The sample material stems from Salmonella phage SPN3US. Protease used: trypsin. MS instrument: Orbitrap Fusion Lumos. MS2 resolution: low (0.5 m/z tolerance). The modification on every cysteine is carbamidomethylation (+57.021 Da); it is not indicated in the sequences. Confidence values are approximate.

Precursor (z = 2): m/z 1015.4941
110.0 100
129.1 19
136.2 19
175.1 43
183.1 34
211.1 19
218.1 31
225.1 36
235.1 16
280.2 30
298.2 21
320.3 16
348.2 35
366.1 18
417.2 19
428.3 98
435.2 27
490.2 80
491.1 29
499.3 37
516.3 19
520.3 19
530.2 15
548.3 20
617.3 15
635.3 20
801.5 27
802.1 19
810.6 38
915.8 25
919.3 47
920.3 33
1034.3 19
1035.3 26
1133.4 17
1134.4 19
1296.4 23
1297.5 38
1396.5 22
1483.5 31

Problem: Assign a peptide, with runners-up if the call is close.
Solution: LSPLHSVYVDQWDWER, probability 99%

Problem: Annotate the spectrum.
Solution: 110.0 [immonium H], 490.2 [y3], 919.3 [y6], 175.1 [y1], 810.6 [y12++], 183.1 [b2-H2O], 920.3 [y6 iso1], 280.2 [b3-H2O], 491.1 [y3 iso1], 801.5 [y12-H2O++], 915.8 [y14++], 1296.4 [y9], 298.2 [b3], 548.3 [b5], 635.3 [b6], 520.3 [a5], 1034.3 [y7], 136.2 [immonium Y], 1133.4 [y8], 617.3 [b6-H2O], 530.2 [b5-H2O]

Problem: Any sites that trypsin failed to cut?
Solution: The peptide contains none.

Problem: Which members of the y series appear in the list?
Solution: y1, y3, y6, y7, y8, y9, y12 and y14.

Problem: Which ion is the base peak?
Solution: mz=110.0; ion=immonium H; description=the immonium ion of histidine

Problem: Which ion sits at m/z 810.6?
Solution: At m/z 810.6: y12++, corresponding to the last 12 residues (HSVYVDQWDWER), charge 2+.